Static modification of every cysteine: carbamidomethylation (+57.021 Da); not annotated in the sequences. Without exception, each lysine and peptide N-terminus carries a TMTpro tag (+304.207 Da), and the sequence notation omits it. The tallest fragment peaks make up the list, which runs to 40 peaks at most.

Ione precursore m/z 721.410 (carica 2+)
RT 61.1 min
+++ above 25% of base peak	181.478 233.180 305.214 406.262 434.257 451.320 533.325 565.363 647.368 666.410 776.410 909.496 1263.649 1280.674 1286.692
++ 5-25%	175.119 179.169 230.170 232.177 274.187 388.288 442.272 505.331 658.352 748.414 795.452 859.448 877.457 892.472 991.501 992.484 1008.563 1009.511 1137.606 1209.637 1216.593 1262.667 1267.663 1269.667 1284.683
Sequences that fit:
1. EVNETNK (99%)
PTMs: only the fixed ones | Elemental formula: C49[13C]14H106N12[15N]4O21 | Monoisotopic mass: 1440.8070 Da | Matched intensity: 56% | Backbone bonds with an ion: 6 of 6 | Observed mass: 1440.805 Da | Order not shown by the fragments: none
Ion assignments: [(305.214, "whole tag"), (406.262, "a_1"), (434.257, "b_1"), (451.320, "y_1"), (505.331, "a_2"), (533.325, "b_2"), (565.363, "y_2"), (647.368, "b_3"), (666.410, "y_3"), (748.414, "a_4"), (776.410, "b_4"), (795.452, "y_4"), (859.448, "b_5-H2O"), (877.457, "b_5"), (892.472, "y_5-NH3"), (909.496, "y_5"), (991.501, "b_6"), (1008.563, "y_6")]

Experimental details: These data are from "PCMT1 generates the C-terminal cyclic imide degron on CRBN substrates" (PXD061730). Species in the dataset: Homo sapiens and Mus musculus. Digestion: trypsin. Acquisition: HCD on Orbitrap Eclipse.